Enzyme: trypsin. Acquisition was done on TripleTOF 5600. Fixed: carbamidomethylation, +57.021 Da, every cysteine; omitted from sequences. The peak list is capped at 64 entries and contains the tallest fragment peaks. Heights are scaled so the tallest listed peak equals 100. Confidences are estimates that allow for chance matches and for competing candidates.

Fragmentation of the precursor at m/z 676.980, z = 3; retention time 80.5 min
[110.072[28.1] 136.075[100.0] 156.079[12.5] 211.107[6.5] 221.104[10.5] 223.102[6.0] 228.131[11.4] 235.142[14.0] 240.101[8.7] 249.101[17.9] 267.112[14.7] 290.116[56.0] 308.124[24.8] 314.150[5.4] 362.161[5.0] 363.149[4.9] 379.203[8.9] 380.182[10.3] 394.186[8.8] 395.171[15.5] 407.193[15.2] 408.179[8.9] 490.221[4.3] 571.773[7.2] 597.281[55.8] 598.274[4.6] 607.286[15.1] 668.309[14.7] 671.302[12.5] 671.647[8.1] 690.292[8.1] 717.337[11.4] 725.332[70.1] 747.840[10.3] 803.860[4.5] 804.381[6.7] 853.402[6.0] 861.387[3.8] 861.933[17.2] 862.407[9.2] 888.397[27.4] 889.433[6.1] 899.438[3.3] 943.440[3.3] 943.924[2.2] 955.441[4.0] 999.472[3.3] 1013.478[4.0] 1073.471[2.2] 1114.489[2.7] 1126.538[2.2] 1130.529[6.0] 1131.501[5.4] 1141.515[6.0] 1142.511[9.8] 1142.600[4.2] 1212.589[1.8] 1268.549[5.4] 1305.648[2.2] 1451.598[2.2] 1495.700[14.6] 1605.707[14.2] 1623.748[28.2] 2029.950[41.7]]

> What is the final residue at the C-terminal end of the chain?
H, that is, histidine.

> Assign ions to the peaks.
156.079  y1
597.281  y5
668.309  y6
725.332  y7
888.397  y8
1073.471  y10
747.840  y14^2
308.124  b3
407.193  b4
899.438  b8
1013.478  b10
267.112  y2-17
394.186  y3-18
395.171  y3-17
1605.707  y15-17
290.116  b3-18
671.302  precursor-17^3
110.072  H immonium
136.075  Y immonium

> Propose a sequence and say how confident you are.
GSYVQVQHGGQYGAGQQQH (prob. 99%)

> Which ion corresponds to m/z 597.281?
m/z 597.281 is y5: the last 5 residues (GQQQH), charge 1+.

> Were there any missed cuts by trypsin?
No missed cleavages.

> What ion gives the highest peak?
m/z 136.075 corresponds to Y immonium, i.e. the immonium ion of tyrosine.